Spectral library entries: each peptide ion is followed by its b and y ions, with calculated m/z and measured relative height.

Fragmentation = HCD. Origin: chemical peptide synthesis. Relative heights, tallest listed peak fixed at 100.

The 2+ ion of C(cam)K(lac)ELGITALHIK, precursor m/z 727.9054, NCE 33
147.113 : 100 = y1
852.530 : 50 = y8
1094.657 : 42 = y10
397.256 : 40 = y3
965.614 : 37 = y9
682.425 : 19 = y6
260.197 : 11 = y2

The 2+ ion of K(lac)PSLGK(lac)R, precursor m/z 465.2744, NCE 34
729.425 : 100 = y6
632.373 : 63 = y5
365.216 : 32 = y6++
175.119 : 24 = y1
432.257 : 21 = y3
545.341 : 16 = y4
298.176 : 14 = b2
385.208 : 7 = b3
555.314 : 2 = b5
375.235 : 2 = y2
273.174 : 1 = y4++

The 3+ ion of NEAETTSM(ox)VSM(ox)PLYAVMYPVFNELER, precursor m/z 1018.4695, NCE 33
1003.521 : 100 = y8
1166.584 : 41 = y9
1297.625 : 36 = y10
175.119 : 22 = y1
1396.693 : 16 = y11
244.093 : 16 = b2
807.400 : 14 = y6
1467.730 : 12 = y12
1213.471 : 10 = b11
315.130 : 10 = b3
979.404 : 9 = b9
906.468 : 9 = y7
417.246 : 6 = y3
444.173 : 5 = b4
880.335 : 5 = b8
502.264 : 5 = y8++
1630.793 : 5 = y13
646.268 : 4 = b6
1204.570 : 4 = y20++
660.331 : 3 = y5

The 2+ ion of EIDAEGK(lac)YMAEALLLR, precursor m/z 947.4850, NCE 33
1079.592 : 100 = y9
1336.729 : 87 = y11
916.528 : 52 = y8
785.488 : 40 = y7
175.119 : 27 = y1
1465.772 : 27 = y12
585.408 : 22 = y5
1279.708 : 19 = y10
714.451 : 18 = y6
401.287 : 15 = y3
358.161 : 13 = b3
1651.836 : 12 = y14
288.203 : 10 = y2
1536.809 : 10 = y13
514.371 : 9 = y4
243.134 : 8 = b2
429.198 : 6 = b4
815.378 : 3 = b7
558.241 : 2 = b5
555.245 : 2 = b9++
978.441 : 1 = b8

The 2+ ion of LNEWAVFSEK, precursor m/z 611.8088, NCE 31
228.134 : 100 = b2
680.361 : 95 = y6
510.256 : 77 = y4
866.441 : 66 = y7
995.483 : 61 = y8
147.113 : 54 = y1
357.177 : 47 = b3
363.187 : 39 = y3
609.324 : 37 = y5
276.155 : 25 = y2
1109.526 : 15 = y9
947.462 : 3 = b8
543.256 : 1 = b4
860.430 : 1 = b7

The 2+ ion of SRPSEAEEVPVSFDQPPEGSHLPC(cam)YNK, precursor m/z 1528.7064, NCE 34
681.302 : 100 = y5
1530.707 : 78 = b14
985.458 : 62 = b9
886.390 : 51 = b8

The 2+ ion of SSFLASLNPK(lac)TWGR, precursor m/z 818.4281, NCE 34
816.436 : 100 = y6
1201.632 : 89 = y10
1130.595 : 82 = y9
930.479 : 57 = y7
175.119 : 57 = y1
1043.563 : 39 = y8
322.140 : 28 = b3
519.267 : 16 = y4
1314.716 : 15 = y11
232.140 : 15 = y2
175.071 : 5 = b2

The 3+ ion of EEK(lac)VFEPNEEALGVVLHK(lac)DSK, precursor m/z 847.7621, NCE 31
854.449 : 100 = y15++
459.209 : 60 = b3
234.145 : 50 = y2
1054.589 : 46 = y9
686.347 : 37 = y5
147.113 : 33 = y1
1167.673 : 31 = y10
549.288 : 31 = y4
259.092 : 27 = b2
898.499 : 26 = y7
799.431 : 20 = y6
918.971 : 20 = y16++
992.505 : 20 = y17++
558.277 : 16 = b4
997.568 : 15 = y8
1367.753 : 15 = y12
834.388 : 15 = b6
1042.039 : 13 = y18++
705.345 : 12 = b5
349.172 : 11 = y3
400.219 : 9 = y6++
1142.097 : 8 = y19++
1707.891 : 7 = y15
805.923 : 6 = y14++
1496.796 : 5 = y13
619.859 : 5 = y11++
584.340 : 5 = y10++
931.441 : 4 = b7
748.901 : 4 = y13++
1154.571 : 4 = b19++
353.176 : 2 = b5++
587.767 : 2 = b9++
1643.780 : 2 = b14
275.148 : 2 = y4++
1238.710 : 1 = y11
1206.618 : 1 = y20++
343.677 : 1 = y5++

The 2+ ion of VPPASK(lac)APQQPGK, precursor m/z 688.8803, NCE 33
639.346 : 100 = y12++
1180.632 : 70 = y11
301.187 : 55 = y3
654.357 : 35 = y6
197.128 : 35 = b2
147.113 : 25 = y1
725.394 : 17 = y7
590.820 : 13 = y11++
1083.579 : 8 = y10
1012.542 : 7 = y9
723.404 : 7 = b7
204.134 : 6 = y2
925.510 : 5 = y8

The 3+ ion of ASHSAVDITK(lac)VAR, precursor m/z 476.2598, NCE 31
646.388 : 100 = y5
545.341 : 99 = y4
668.300 : 85 = b7
345.224 : 80 = y3
175.119 : 56 = y1
246.156 : 38 = y2
553.273 : 31 = b6
323.698 : 30 = y5++
781.384 : 25 = b8
454.204 : 18 = b5
296.135 : 15 = b3
759.472 : 15 = y6
273.174 : 13 = y4++
383.167 : 13 = b4
334.654 : 12 = b7++
874.499 : 7 = y7
882.432 : 7 = b9
159.076 : 5 = b2
441.719 : 5 = b9++
1082.548 : 4 = b10
380.240 : 3 = y6++
391.196 : 3 = b8++
634.852 : 2 = y11++
227.606 : 2 = b5++
541.777 : 1 = b10++
973.568 : 1 = y8

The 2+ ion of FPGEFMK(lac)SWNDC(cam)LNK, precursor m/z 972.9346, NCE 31
431.193 : 100 = b4
261.156 : 79 = y2
245.128 : 58 = b2
147.113 : 57 = y1
709.301 : 40 = b6
909.417 : 40 = b7
578.261 : 29 = b5
618.788 : 25 = y9++
1236.568 : 24 = y9
1367.608 : 21 = y10
374.240 : 17 = y3
996.450 : 17 = b8
850.874 : 6 = y13++
757.842 : 3 = y11++
706.303 : 3 = b11++
1296.572 : 3 = b10
1036.452 : 2 = y8

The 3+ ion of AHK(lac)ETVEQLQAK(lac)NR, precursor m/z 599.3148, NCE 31
175.119 : 100 = y1
560.315 : 22 = y4
688.374 : 18 = y5
801.458 : 13 = y6
489.278 : 10 = y3
867.421 : 8 = b7
738.378 : 8 = b6
995.479 : 7 = b8
434.214 : 6 = b7++
639.310 : 6 = b5
289.162 : 5 = y2
344.690 : 2 = y5++
794.420 : 2 = y12++
320.158 : 2 = b5++
538.262 : 2 = b4
929.516 : 2 = y7
409.219 : 2 = b3
754.391 : 2 = b12++
554.785 : 2 = b9++
280.661 : 1 = y4++
1108.563 : 1 = b9

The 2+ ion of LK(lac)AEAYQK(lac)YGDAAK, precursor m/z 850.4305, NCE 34
1386.654 : 100 = y12
314.207 : 86 = b2
624.299 : 56 = y6
1186.574 : 51 = y10
461.235 : 50 = y5
1115.537 : 47 = y9
824.415 : 45 = y7
1315.616 : 42 = y11
385.245 : 42 = b3
289.187 : 18 = y3
952.473 : 16 = y8
147.113 : 13 = y1
514.287 : 13 = b4
218.150 : 10 = y2
404.214 : 8 = y4

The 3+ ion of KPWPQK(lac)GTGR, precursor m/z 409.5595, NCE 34
390.210 : 100 = y4
175.119 : 48 = y1
226.155 : 43 = b2
412.234 : 42 = b3
590.326 : 36 = y5
333.188 : 19 = y3
637.346 : 18 = b5
232.140 : 18 = y2
408.222 : 12 = y7++
815.437 : 10 = y7
718.384 : 10 = y6
319.176 : 5 = b5++
509.287 : 4 = b4
255.147 : 3 = b4++